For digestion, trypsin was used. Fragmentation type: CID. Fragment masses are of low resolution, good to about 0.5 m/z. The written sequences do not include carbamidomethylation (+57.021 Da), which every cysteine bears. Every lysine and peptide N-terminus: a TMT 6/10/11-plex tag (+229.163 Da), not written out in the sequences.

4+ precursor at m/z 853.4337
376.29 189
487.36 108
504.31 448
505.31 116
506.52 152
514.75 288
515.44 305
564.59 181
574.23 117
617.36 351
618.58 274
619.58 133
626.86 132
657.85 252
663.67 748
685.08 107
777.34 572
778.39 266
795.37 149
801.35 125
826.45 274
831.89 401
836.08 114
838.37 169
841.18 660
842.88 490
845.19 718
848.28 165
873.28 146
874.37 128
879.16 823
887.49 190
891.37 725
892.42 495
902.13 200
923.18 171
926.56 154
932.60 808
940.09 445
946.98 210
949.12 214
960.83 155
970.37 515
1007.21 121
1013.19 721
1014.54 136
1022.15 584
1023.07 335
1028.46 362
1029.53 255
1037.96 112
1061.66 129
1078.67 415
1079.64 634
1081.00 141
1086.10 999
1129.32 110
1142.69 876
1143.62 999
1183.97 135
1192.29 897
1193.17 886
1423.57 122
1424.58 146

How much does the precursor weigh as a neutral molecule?
The neutral mass is 3409.706 Da, from (m/z − 1.00728) × 4.

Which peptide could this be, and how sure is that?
{"AATTPTATYNSDRDNSFLQVHNCIQK": 0.99}

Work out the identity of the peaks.
376.29 y1; 504.31 y2; 505.31 y2 M+1; 514.75 y6++; 574.23 b4; 617.36 y3; 663.67 y14+++; 685.08 y9++; 777.34 y4; 778.39 y4 M+1; 891.37 y5; 892.42 y5 M+1; 1022.15 b17++; 1028.46 y6; 1029.53 y6 M+1; 1078.67 b18++; 1142.69 b19++; 1192.29 b20++; 1423.57 b12